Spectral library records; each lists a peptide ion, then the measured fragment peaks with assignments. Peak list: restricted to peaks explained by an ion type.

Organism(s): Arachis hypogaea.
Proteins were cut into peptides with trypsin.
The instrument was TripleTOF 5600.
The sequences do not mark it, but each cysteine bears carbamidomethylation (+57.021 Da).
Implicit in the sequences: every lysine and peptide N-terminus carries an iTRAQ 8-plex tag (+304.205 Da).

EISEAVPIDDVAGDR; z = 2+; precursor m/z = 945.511
434.252	100	b1
517.273	54	y5
547.339	36	b2
632.304	61	y6
834.444	24	b5
933.513	81	b6
957.461	42	y9
1056.525	34	y10
1127.570	27	y11
1343.636	29	y13
Estimated probability: 99%

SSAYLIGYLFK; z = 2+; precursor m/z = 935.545
451.318	100	y1
522.324	29	a3
550.307	36	b3
696.420	50	y9^2
711.465	34	y3
713.372	40	b4
826.467	43	b5
931.539	31	y5
939.563	45	b6
Estimated probability: 99%